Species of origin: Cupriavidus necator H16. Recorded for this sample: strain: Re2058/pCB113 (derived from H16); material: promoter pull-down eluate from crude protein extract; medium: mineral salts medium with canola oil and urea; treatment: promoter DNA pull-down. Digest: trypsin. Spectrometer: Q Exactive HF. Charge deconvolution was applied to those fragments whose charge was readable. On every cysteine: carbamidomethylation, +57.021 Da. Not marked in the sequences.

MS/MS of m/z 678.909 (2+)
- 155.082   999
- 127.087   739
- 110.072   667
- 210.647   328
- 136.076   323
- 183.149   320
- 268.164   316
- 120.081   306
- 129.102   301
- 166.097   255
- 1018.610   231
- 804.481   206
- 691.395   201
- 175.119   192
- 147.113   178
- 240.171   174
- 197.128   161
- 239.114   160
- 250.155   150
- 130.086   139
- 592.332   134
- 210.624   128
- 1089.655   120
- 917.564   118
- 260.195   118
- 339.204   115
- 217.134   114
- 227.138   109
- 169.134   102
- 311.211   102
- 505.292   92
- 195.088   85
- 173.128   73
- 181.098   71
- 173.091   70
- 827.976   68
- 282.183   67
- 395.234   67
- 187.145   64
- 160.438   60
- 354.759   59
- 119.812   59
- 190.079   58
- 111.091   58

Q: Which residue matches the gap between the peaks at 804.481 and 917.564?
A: Between the peaks lies a gap of 113.083, matching leucine or isoleucine (L/I), for which the residue mass is 113.084.

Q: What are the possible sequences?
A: GPIATILVSSGTLK, 0.99

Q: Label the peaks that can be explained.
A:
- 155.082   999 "b2"
- 127.087   739 "a2"
- 110.072   667 "?"
- 210.647   328 "?"
- 136.076   323 "?"
- 183.149   320 "?"
- 268.164   316 "b3"
- 120.081   306 "?"
- 129.102   301 "y1-H2O"
- 166.097   255 "?"
- 1018.610   231 "y10"
- 804.481   206 "y8"
- 691.395   201 "y7"
- 175.119   192 "?"
- 147.113   178 "y1"
- 240.171   174 "a3"
- 197.128   161 "?"
- 239.114   160 "?"
- 250.155   150 "b3-H2O"
- 130.086   139 "y1-NH3"
- 592.332   134 "y6"
- 210.624   128 "?"
- 1089.655   120 "y11"
- 917.564   118 "y9"
- 260.195   118 "y2"
- 339.204   115 "b4"
- 217.134   114 "?"
- 227.138   109 "?"
- 169.134   102 "?"
- 311.211   102 "?"
- 505.292   92 "y5"
- 195.088   85 "?"
- 173.128   73 "?"
- 181.098   71 "?"
- 173.091   70 "internal AT"
- 827.976   68 "?"
- 282.183   67 "?"
- 395.234   67 "?"
- 187.145   64 "?"
- 160.438   60 "?"
- 354.759   59 "?"
- 119.812   59 "?"
- 190.079   58 "?"
- 111.091   58 "?"